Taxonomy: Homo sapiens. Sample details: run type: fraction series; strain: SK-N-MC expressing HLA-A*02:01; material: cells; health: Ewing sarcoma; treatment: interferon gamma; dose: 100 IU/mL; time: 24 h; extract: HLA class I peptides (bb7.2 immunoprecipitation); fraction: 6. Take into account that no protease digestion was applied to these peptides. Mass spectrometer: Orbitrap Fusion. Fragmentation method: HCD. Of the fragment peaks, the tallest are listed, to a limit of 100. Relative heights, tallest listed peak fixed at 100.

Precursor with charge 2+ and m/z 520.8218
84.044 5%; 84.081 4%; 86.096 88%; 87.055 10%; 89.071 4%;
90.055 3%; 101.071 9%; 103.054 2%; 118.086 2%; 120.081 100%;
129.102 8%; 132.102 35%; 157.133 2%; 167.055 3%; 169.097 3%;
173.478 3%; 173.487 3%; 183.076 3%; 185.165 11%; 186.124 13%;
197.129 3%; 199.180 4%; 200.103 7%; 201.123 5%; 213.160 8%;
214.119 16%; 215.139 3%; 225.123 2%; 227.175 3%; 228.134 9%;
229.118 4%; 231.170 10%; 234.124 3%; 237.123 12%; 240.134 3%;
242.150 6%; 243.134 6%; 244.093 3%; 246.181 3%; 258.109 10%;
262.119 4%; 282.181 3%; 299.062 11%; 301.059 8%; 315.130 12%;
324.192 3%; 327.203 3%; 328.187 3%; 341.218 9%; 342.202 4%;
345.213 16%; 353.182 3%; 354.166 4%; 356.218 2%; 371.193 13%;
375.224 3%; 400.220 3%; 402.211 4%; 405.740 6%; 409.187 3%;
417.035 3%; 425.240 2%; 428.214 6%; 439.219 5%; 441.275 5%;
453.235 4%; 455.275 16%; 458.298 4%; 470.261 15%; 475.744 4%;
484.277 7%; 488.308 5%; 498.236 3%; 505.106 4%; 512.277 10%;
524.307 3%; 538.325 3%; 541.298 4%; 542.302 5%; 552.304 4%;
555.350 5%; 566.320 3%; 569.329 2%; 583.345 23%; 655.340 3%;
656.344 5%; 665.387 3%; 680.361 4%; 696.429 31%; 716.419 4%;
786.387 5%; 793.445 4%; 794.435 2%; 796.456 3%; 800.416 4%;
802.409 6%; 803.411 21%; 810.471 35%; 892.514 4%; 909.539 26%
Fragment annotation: 132.102 = y1 +L, 231.170 = y2 +V, 345.213 = y3 +N, 458.298 = y4 +I, 213.160 = b2 +VL, 341.218 = b3 +Q, 470.261 = b4 +E, 583.345 = b5 +L, 696.429 = b6 +I, 810.471 = b7 +N, 909.539 = b8 +V, 327.203 = y3-H2O, 328.187 = y3-NH3, 441.275 = y4-NH3, 324.192 = b3-NH3, 453.235 = b4-NH3, 566.320 = b5-NH3, 793.445 = b7-NH3, 892.514 = b8-NH3, 185.165 = a2, 555.350 = a5, 353.182 = LQE-H2O internal, 356.218 = ELI internal, 371.193 = LQE internal, 484.277 = LQEL internal, 84.044 = immonium E-H2O, 86.096 = immonium L/I, 87.055 = immonium N, 101.071 = immonium Q
Putative IDs:
#1 VLQELINVL | 0.99
Formula: C48H85N11O14
Monoisotopic mass: 1039.6277 Da
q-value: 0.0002
Protein match: Kinesin-like protein KIF11 (KIF11, P52732)
Location: 620-628
Neutral mass: 1039.629 Da
Looks chimeric with: AQDIINFFA, 2+, precursor 519.77. Ions: 90.055 = y1, 200.103 = b2, 237.123 = y2, 315.130 = b3, 428.214 = b4, 498.236 = y4, 541.298 = b5, 655.340 = b6, 802.409 = b7